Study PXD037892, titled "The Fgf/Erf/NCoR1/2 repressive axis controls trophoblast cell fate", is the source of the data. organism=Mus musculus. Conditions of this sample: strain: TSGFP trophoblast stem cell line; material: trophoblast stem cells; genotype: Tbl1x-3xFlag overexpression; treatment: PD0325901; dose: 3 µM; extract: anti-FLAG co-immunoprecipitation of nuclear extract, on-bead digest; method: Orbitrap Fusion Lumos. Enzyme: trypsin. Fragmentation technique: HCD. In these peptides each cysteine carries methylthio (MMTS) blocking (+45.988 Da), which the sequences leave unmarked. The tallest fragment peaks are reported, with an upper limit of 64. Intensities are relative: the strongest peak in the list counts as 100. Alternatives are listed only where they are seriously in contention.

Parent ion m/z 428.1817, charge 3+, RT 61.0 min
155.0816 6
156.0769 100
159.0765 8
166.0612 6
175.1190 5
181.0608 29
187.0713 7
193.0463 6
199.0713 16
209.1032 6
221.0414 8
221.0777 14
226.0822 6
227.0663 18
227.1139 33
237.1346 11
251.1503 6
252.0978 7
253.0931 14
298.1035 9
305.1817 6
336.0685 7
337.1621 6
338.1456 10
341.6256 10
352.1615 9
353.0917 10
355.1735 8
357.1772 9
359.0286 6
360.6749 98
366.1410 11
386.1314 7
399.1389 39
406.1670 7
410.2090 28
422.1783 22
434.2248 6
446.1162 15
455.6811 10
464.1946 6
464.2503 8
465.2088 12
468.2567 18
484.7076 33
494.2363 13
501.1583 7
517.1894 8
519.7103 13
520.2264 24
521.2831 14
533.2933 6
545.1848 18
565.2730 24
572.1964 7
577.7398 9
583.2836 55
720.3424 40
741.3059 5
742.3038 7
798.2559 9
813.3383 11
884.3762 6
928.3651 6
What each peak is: 156.0769 (y1), 227.1139 (y2), 355.1735 (y3), 468.2567 (y4), 583.2836 (y5), 720.3424 (y6), 360.6749 (y6^2), 410.2090 (y7^2), 484.7076 (y8^2), 520.2264 (y9^2), 577.7398 (y10^2), 928.3651 (b8), 209.1032 (y2-H2O), 337.1621 (y3-H2O), 338.1456 (y3-NH3), 565.2730 (y5-H2O), 352.1615 (y6-NH3^2), 226.0822 (b2-H2O), 227.0663 (b2-NH3), 298.1035 (b3-NH3), 446.1162 (b4-H2O), 545.1848 (b5-H2O), 341.6256 (b6-H2O^2), 798.2559 (b7-NH3), 399.1389 (b7-H2O^2), 455.6811 (b8-H2O^2), 519.7103 (b9-H2O^2), 422.1783 (p-H2O^3), 159.0765 (DA-CO internal), 187.0713 (DA internal), 193.0463 (AC-CO internal), 221.0414 (AC internal), 237.1346 (VH internal), 253.0931 (HD internal), 336.0685 (DAC internal), 357.1772 (DLQ internal), 386.1314 (CVH internal), 494.2363 (HDLQ internal), 501.1583 (CVHD internal)
Peptide matches:
* QDACVHDLQAH, high
Mods: only the fixed ones; Formula: C51H79N17O18S2; Matched intensity: 77%; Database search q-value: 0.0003; Source protein: F-box-like/WD repeat-containing protein TBL1X (Tbl1x, Q9QXE7); Protein's organism: Mus musculus; Peptide ends: one end was not made by the enzyme; Stretches of unproven order: none